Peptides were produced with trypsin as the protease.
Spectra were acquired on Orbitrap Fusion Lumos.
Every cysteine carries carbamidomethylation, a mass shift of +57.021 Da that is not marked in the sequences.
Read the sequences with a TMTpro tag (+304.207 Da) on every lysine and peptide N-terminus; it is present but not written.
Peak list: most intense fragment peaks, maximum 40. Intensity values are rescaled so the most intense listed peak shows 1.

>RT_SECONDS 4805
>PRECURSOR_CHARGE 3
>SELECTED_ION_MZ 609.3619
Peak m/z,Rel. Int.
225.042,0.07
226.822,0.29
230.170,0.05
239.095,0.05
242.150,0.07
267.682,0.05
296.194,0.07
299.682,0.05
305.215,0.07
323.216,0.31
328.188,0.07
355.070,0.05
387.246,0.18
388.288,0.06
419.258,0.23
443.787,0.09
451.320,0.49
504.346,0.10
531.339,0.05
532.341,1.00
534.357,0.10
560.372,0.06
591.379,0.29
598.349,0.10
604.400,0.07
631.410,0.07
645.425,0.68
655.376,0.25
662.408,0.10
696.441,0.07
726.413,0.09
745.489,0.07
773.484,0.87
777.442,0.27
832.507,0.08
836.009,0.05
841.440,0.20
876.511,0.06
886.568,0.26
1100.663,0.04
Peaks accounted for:
451.320 → y1 +K
598.349 → y2 +M(+15.99)
299.682 → y2²⁺
655.376 → y3 +G
328.188 → y3²⁺
726.413 → y4 +A
841.440 → y5 +D
419.258 → b1 +N
532.341 → b2 +I
645.425 → b3 +I
773.484 → b4 +Q
886.568 → b5 +L
1100.663 → b7 +VD
534.357 → y2-CH4SO
267.682 → y2-CH4SO²⁺
591.379 → y3-CH4SO
296.194 → y3-CH4SO²⁺
777.442 → y5-CH4SO
876.511 → y6-CH4SO
504.346 → a2
745.489 → a4
242.150 → int IQ
305.215 → tag ion
Hits:
#1 NIIQLVDAGM(+15.99)K 0.99
Mods: oxidation on M10
Chemical formula: C68[13C]14H142N16[15N]4O23S
Calculated mass: 1825.0629 Da
Share of listed intensity explained: 77%
Bond coverage: 10 of 10
Order not fixed by the main ion series: none